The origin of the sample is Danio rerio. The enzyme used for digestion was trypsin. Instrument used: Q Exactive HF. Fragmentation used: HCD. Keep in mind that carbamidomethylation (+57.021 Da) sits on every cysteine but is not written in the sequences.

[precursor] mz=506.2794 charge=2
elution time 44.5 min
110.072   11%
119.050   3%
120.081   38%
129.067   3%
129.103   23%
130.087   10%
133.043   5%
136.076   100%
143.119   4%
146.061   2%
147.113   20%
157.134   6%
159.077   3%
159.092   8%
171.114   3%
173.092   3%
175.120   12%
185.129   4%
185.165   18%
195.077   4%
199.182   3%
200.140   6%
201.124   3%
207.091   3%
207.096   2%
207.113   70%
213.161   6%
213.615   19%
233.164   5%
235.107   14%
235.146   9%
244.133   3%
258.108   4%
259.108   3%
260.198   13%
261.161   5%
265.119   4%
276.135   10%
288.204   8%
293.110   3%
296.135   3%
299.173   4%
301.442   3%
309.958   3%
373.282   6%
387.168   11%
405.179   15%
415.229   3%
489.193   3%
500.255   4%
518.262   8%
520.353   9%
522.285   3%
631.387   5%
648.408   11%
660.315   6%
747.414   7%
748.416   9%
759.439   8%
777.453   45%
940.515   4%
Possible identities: {"AYEQFIIK": "near certain, 99%"}
Modifications: none
Formula: C49H74N10O13
Monoisotopic mass: 1010.5437 Da
Mass error: +0.6 ppm
Matched intensity: 67%
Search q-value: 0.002
From protein: Si:ch211-288g17.4 (si:ch211-288g17.4, F6NMD4)
Position in protein: 203-210
Organism: Danio rerio
Interpreted peaks: 147.113 -> y(1), 260.198 -> y(2), 373.282 -> y(3), 520.353 -> y(4), 648.408 -> y(5), 777.453 -> y(6), 940.515 -> y(7), 235.107 -> b(2), 129.103 -> y(1)-H2O, 130.087 -> y(1)-NH3, 631.387 -> y(5)-NH3, 759.439 -> y(6)-H2O, 207.113 -> a(2), 233.164 -> int(FI-CO), 258.108 -> int(EQ), 261.161 -> int(FI), 276.135 -> int(QF), 387.168 -> int(EQF-H2O), 405.179 -> int(EQF), 518.262 -> int(EQFI), 120.081 -> imm(F), 136.076 -> imm(Y)